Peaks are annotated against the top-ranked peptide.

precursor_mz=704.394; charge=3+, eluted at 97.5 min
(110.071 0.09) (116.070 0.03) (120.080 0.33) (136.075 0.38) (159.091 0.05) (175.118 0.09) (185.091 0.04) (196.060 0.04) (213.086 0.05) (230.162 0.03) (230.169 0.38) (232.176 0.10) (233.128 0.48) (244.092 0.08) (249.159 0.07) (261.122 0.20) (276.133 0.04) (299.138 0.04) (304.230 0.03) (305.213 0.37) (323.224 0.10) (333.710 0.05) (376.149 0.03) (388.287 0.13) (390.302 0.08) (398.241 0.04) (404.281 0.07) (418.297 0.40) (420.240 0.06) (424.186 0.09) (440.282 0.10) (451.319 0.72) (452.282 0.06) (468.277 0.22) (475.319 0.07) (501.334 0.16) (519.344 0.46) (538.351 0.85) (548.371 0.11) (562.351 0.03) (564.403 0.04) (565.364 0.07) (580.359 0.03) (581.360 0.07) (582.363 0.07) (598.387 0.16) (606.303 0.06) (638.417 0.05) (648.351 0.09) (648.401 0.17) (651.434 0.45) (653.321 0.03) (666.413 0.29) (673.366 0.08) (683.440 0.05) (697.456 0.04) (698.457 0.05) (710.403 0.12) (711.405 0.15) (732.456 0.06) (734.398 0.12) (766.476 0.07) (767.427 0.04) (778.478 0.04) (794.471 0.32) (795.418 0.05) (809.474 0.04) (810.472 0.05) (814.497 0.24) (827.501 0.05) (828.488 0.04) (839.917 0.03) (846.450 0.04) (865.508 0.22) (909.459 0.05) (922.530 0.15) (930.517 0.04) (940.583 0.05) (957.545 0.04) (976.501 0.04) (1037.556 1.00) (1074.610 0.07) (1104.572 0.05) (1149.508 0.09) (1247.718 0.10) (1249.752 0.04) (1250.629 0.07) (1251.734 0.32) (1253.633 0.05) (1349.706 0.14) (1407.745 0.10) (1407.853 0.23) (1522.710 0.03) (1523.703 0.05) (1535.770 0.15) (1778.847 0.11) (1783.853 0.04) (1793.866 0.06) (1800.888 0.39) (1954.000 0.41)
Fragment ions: immonium F at 120.080; immonium Y at 136.075; internal-DP-CO at 185.091; internal-DP at 213.086; internal-PY-CO at 233.128; internal-AGD at 244.092; internal-PY at 261.122; internal-FQ at 276.133; whole tag at 305.213; internal-DPY at 376.149; a1 at 390.302; b1 at 418.297; internal-PYY at 424.186; y1 at 451.319; b2-H2O at 501.334; b2 at 519.344; y2 at 538.351; a3 at 638.417; b3-H2O at 648.401; y3 at 651.434; b3 at 666.413; a4 at 766.476; b4 at 794.471; y4 at 814.497; b5 at 865.508; b6 at 922.530; b7 at 1037.556; y6 at 1074.610
Candidate: (tmtpro)-LTFQAGDPYYISK(tmtpro)
Certainty: 99%
Elemental formula: C87[13C]14H153N17[15N]4O27
Calculated mass: 2110.1596 Da
Share of listed intensity explained: 55%
Probably mixed in: (tmtpro)-VDEFNVSSPQFVGNLR (3+), giving y1 at 175.118; b3 at 648.351; b4 at 795.418; b5 at 909.459; y8 at 930.517; y10 at 1104.572

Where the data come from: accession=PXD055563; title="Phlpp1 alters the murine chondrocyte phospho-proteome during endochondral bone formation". The sample comes from Mus musculus. The sample: material: chondrocytes; extract: total protein (unenriched); fraction: 02. Digest: trypsin. Data acquired on Orbitrap Fusion Lumos.